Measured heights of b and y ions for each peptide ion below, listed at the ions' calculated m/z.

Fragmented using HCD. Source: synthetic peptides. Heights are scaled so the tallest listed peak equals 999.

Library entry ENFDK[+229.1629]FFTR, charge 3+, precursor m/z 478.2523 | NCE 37
175.119 (999) "y1", 244.093 (110) "b2", 276.167 (490) "y2", 423.235 (939) "y3", 464.284 (929) "y5^2",
521.798 (889) "y6^2", 570.303 (969) "y4", 595.332 (709) "y7^2", 652.353 (130) "y8^2"

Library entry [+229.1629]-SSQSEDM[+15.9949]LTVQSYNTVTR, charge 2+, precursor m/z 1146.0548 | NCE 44
175.119 (519) "y1", 276.167 (140) "y2", 317.202 (519) "b1", 375.235 (160) "y3", 404.234 (370) "b2",
476.283 (110) "y4", 532.293 (400) "b3", 590.326 (70) "y5", 619.325 (250) "b4", 748.367 (230) "b5",
753.389 (150) "y6", 840.421 (140) "y7", 863.394 (999) "b6", 968.480 (120) "y8", 1010.430 (80) "b7",
1067.548 (340) "y9", 1168.596 (80) "y10", 1281.680 (110) "y11"

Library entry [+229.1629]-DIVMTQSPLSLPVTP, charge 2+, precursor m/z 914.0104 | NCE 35
116.071 (160) "y1", 217.118 (579) "y2", 345.197 (110) "b1", 413.239 (240) "y4", 458.281 (210) "b2",
557.350 (440) "b3", 688.390 (509) "b4", 789.438 (310) "b5", 917.496 (470) "b6", 1004.528 (999) "b7",
1101.581 (30) "b8", 1214.665 (140) "b9", 1301.697 (170) "b10", 1414.781 (70) "b11"

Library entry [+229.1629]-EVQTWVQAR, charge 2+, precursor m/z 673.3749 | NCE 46
175.119 (739) "y1", 246.156 (170) "y2", 330.185 (10) "y5^2", 359.213 (999) "b1", 374.215 (110) "y3",
458.281 (599) "b2", 473.283 (100) "y4", 586.340 (849) "b3", 687.387 (569) "b4", 760.410 (60) "y6",
873.467 (80) "b5", 888.469 (40) "y7", 972.535 (20) "b6", 987.537 (70) "y8"

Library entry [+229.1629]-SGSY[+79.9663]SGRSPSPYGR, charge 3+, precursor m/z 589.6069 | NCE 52
175.119 (999) "y1", 232.140 (330) "y2", 246.632 (60) "y4^2", 317.202 (310) "b1", 374.224 (390) "b2",
395.204 (240) "y3", 460.241 (50) "y8^2", 461.256 (879) "b3", 492.257 (799) "y4", 502.724 (200) "b7^2",
546.240 (80) "b8^2", 579.289 (310) "y5", 676.341 (609) "y6", 704.285 (140) "b4", 763.373 (330) "y7",
791.317 (60) "b5", 848.339 (80) "b6"

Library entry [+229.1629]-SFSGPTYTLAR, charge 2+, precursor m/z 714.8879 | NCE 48
175.119 (999) "y1", 246.156 (120) "y2", 317.202 (460) "b1", 359.240 (80) "y3", 460.288 (60) "y4",
464.271 (220) "b2", 551.303 (280) "b3", 608.324 (559) "b4", 623.351 (50) "y5", 705.377 (30) "b5",
724.399 (20) "y6", 806.425 (190) "b6", 821.452 (20) "y7", 878.473 (30) "y8", 965.505 (30) "y9",
969.488 (20) "b7", 1254.657 (20) "b10"

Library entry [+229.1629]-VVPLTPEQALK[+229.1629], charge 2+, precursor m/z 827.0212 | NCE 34
329.239 (679) "b1", 376.276 (200) "y1", 428.307 (999) "b2", 457.779 (40) "y6^2", 489.360 (100) "y2",
508.303 (20) "y7^2", 525.360 (20) "b3", 560.397 (80) "y3", 613.371 (50) "y9^2", 638.444 (100) "b4",
662.906 (40) "y10^2", 688.456 (80) "y4", 739.492 (190) "b5", 817.498 (20) "y5", 914.551 (400) "y6",
965.587 (20) "b7", 1015.599 (100) "y7", 1093.646 (20) "b8", 1128.683 (30) "y8", 1164.683 (30) "b9",
1225.735 (619) "y9", 1277.767 (20) "b10", 1324.804 (110) "y10"

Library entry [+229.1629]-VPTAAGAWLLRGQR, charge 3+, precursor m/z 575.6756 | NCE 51
175.119 (519) "y1", 303.178 (50) "y2", 329.239 (999) "b1", 360.199 (260) "y3", 371.738 (10) "y6^2",
426.291 (40) "b2", 464.777 (20) "y7^2", 516.300 (20) "y4", 527.339 (250) "b3", 564.325 (20) "y10^2",
598.376 (380) "b4", 599.844 (30) "y11^2", 629.384 (30) "y5", 650.368 (20) "y12^2", 669.413 (100) "b5",
683.414 (40) "b11^2", 698.894 (30) "y13^2", 726.435 (290) "b6", 797.472 (110) "b7", 928.548 (20) "y7",
983.551 (30) "b8", 999.585 (10) "y8", 1056.606 (20) "y9"

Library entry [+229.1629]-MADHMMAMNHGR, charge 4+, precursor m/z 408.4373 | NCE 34
175.119 (140) "y1", 185.103 (180) "y3^2", 232.140 (440) "y2", 242.125 (30) "y4^2", 307.645 (50) "y5^2",
342.670 (699) "b4^2", 343.164 (260) "y6^2", 361.211 (100) "b1", 369.199 (210) "y3", 408.191 (400) "b5^2",
408.684 (200) "y7^2", 432.248 (120) "b2", 473.711 (200) "b6^2", 474.204 (80) "y8^2", 483.242 (230) "y4",
509.230 (140) "b7^2", 547.275 (999) "b3", 614.283 (140) "y5", 684.334 (270) "b4", 685.320 (280) "y6",
816.360 (80) "y7", 947.401 (20) "y8"

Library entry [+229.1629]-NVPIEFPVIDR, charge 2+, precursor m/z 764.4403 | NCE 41
175.119 (609) "y1", 290.146 (60) "y2", 344.213 (999) "b1", 403.230 (10) "y3", 443.282 (470) "b2",
540.334 (30) "b3", 599.351 (140) "y5", 653.418 (100) "b4", 746.420 (250) "y6", 782.461 (310) "b5",
875.462 (50) "y7", 929.529 (120) "b6", 988.546 (40) "y8", 1085.599 (509) "y9", 1125.651 (20) "b8",
1184.667 (80) "y10"

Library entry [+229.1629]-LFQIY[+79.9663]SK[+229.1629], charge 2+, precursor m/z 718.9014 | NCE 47
343.254 (999) "b1", 376.276 (270) "y1", 463.308 (280) "y2", 490.323 (440) "b2", 618.381 (460) "b3",
706.337 (100) "y3", 731.465 (100) "b4", 819.422 (50) "y4", 974.495 (10) "b5", 1094.548 (10) "y6"